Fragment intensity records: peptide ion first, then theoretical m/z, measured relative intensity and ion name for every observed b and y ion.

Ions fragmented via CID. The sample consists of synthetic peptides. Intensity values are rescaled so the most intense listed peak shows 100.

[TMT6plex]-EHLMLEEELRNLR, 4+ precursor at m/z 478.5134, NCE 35
(853.480, 2%) b5, (740.396, 4%) b4, (708.387, 11%) y11 2+, (651.845, 87%) y10 2+, (620.808, 16%) b8 2+, (609.356, 12%) b3, (586.325, 100%) y9 2+, (556.286, 9%) b7 2+,
(541.950, 3%) b11 3+, (529.783, 23%) y8 2+, (518.280, 1%) y12 3+, (496.272, 49%) b2, (491.765, 6%) b6 2+, (472.594, 2%) y11 3+, (465.262, 11%) y7 2+, (434.899, 2%) y10 3+,
(427.244, 5%) b5 2+, (402.246, 2%) y3, (400.741, 7%) y6 2+, (391.219, 2%) y9 3+, (370.702, 11%) b4 2+, (359.213, 7%) b1, (336.219, 49%) y5 2+, (305.182, 20%) b3 2+,
(248.639, 6%) b2 2+, (175.119, 1%) y1

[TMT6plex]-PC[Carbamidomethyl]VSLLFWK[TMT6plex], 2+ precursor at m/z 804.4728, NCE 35
(1281.723, 12%) y8, (1232.670, 25%) b8, (1121.692, 20%) y7, (1046.591, 80%) b7, (1022.624, 85%) y6, (935.592, 28%) y5, (899.522, 100%) b6, (822.508, 51%) y4,
(786.438, 51%) b5, (709.423, 87%) y3, (673.354, 46%) b4, (586.322, 33%) b3, (562.355, 67%) y2, (561.350, 5%) y7 2+, (487.254, 31%) b2, (376.276, 39%) y1

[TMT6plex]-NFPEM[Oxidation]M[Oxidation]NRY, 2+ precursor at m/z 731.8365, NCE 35
(972.391, 50%) y7, (717.377, 100%) b4, (641.299, 50%) b8 2+, (491.282, 100%) b2, (344.213, 50%) b1

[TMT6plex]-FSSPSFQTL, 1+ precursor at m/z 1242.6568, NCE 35
(1111.562, 55%) b8, (1010.514, 100%) b7, (882.456, 42%) b6, (866.425, 2%) y8, (779.393, 4%) y7, (735.387, 24%) b5, (692.361, 15%) y6, (648.355, 2%) b4,
(551.303, 43%) b3, (464.271, 14%) b2, (377.239, 7%) b1

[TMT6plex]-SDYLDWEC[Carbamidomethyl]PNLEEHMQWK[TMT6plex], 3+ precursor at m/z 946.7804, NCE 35
(1540.778, 12%) y10, (1298.556, 50%) b8, (1232.033, 25%) b17 2+, (1216.598, 25%) y7, (1204.056, 12%) y16 2+, (1138.525, 88%) b7, (1087.556, 25%) y6, (1074.964, 25%) b15 2+,
(1065.982, 12%) y14 2+, (1009.483, 62%) b6, (1008.469, 62%) y13 2+, (958.513, 38%) y5, (915.429, 100%) y12 2+, (850.908, 38%) y11 2+, (823.404, 75%) b5, (821.454, 62%) y4,
(770.893, 38%) y10 2+, (708.377, 12%) b4, (690.414, 38%) y3, (562.355, 38%) y2, (479.760, 25%) y5 2+, (432.229, 25%) b2, (376.276, 38%) y1

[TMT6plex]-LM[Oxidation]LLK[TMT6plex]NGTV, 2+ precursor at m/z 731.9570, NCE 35
(1244.780, 26%) b7, (1187.759, 1%) b6, (1120.660, 31%) y8, (1073.716, 4%) b5, (973.624, 39%) y7, (860.540, 38%) y6, (747.456, 54%) y5, (716.458, 25%) b4,
(673.418, 80%) b8 2+, (622.894, 35%) b7 2+, (603.374, 19%) b3, (594.383, 40%) b6 2+, (560.833, 1%) y8 2+, (537.362, 54%) b5 2+, (490.290, 17%) b2, (487.316, 3%) y7 2+,
(343.254, 100%) b1

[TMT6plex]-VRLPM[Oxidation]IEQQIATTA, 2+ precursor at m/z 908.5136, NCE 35
(1625.925, 2%) b12, (1524.877, 10%) b11, (1487.789, 4%) y13, (1453.840, 11%) b10, (1340.756, 12%) b9, (1331.688, 1%) y12, (1218.604, 4%) y11, (1212.697, 12%) b8,
(1121.551, 1%) y10, (1084.639, 19%) b7, (955.596, 7%) b6, (863.990, 54%) b13 2+, (861.431, 3%) y8, (842.512, 16%) b5, (813.466, 100%) b12 2+, (762.942, 100%) b11 2+,
(744.398, 4%) y13 2+, (732.389, 9%) y7, (727.424, 69%) b10 2+, (695.477, 40%) b4, (670.882, 94%) b9 2+, (606.852, 9%) b8 2+, (604.330, 2%) y6, (598.424, 13%) b3,
(542.823, 5%) b7 2+, (485.340, 8%) b2, (476.271, 1%) y5, (329.239, 3%) b1, (292.150, 1%) y3

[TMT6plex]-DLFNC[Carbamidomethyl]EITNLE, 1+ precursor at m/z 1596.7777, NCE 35
(1449.724, 100%) b10, (1336.641, 87%) b9, (1222.598, 36%) b8, (1121.550, 94%) b7, (1008.466, 93%) b6, (992.435, 3%) y8, (879.423, 22%) b5, (878.392, 1%) y7,
(719.393, 21%) b4, (605.350, 14%) b3, (458.281, 2%) b2

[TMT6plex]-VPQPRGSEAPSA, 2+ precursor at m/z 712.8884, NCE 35
(1151.637, 5%) b9, (1096.538, 100%) y11, (1080.600, 3%) b8, (871.427, 7%) y9, (807.504, 2%) b5, (668.365, 9%) b11 2+, (624.849, 5%) b10 2+, (576.322, 9%) b9 2+,
(554.350, 5%) b3, (548.773, 2%) y11 2+, (540.804, 23%) b8 2+, (476.282, 1%) b7 2+, (345.177, 1%) y4, (329.239, 30%) b1, (274.140, 4%) y3